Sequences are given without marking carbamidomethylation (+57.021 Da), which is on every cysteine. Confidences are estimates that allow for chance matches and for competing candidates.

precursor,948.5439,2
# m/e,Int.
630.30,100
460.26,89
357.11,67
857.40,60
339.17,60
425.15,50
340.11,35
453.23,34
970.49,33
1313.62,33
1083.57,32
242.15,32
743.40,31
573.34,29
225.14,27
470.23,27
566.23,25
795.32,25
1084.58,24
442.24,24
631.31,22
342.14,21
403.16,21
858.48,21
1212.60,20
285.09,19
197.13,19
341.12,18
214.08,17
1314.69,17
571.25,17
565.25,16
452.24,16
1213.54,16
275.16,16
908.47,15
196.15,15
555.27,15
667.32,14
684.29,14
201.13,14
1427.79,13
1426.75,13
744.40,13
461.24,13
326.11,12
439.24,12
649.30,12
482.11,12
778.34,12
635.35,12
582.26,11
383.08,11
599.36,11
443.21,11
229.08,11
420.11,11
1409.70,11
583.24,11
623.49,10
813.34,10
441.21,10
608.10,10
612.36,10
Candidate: QLDILTELINIGIGQGAK [0.99]
Precursor mass error: +0.2 ppm | Matched intensity: 75% | Cleavages seen: 14 of 17 | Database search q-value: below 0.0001 | Protein's organism: Trichodesmium erythraeum
Ions assigned: 275.16 y_3, 403.16 y_4, 460.26 y_5, 573.34 y_6, 630.30 y_7, 743.40 y_8, 857.40 y_9, 970.49 y_10, 1083.57 y_11, 1212.60 y_12, 1313.62 y_13, 1426.75 y_14, 242.15 b_2, 357.11 b_3, 470.23 b_4, 583.24 b_5, 684.29 b_6, 813.34 b_7, 201.13 y_2-NH3, 612.36 y_7-H2O, 1409.70 y_14-NH3, 225.14 b_2-NH3, 339.17 b_3-H2O, 452.24 b_4-H2O, 453.23 b_4-NH3, 565.25 b_5-H2O, 566.23 b_5-NH3, 667.32 b_6-NH3, 795.32 b_7-H2O, 908.47 b_8-H2O, 214.08 a_2, 442.24 a_4 or y_5-H2O, 555.27 a_5 or y_6-H2O, 461.24 y_5 isotope, 631.31 y_7 isotope, 744.40 y_8 isotope, 858.48 y_9 isotope, 1084.58 y_11 isotope, 1213.54 y_12 isotope, 1314.69 y_13 isotope, 1427.79 y_14 isotope

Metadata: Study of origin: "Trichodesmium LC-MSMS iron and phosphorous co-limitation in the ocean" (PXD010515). This one is from Trichodesmium erythraeum IMS101. Digest: trypsin. Spectrometer: Orbitrap Fusion. Fragment m/z values are accurate only to about 0.5.